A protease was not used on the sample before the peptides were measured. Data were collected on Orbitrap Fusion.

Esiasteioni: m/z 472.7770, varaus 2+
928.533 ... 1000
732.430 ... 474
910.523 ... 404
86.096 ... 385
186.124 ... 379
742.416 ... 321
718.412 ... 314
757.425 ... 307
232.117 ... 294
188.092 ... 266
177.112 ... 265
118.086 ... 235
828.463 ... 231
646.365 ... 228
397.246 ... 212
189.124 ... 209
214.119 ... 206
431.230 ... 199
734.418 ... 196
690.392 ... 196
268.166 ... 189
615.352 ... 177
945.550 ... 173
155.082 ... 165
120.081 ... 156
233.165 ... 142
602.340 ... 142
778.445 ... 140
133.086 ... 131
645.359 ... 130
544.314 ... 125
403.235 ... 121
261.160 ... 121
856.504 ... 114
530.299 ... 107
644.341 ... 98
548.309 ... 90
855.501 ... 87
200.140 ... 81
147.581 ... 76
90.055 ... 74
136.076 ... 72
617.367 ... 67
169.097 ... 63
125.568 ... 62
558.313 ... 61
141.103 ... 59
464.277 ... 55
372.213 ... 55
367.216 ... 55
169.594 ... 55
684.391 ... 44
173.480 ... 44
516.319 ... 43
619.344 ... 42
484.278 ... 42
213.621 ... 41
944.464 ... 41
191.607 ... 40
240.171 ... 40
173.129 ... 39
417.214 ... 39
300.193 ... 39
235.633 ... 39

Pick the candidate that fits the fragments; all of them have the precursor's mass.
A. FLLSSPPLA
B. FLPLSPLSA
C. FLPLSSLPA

It's A: FLLSSPPLA.

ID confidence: high, 99%
Explained peaks: 86.096 imm L/I, 742.416 b(7), 397.246 y(4), 120.081 imm F, 233.165 a(2), 645.359 b(6), 261.160 b(2), 530.299 b(5)-H2O, 548.309 b(5), 855.501 b(8), 90.055 y(1), 617.367 a(6), 684.391 y(7), 484.278 y(5), 300.193 y(3)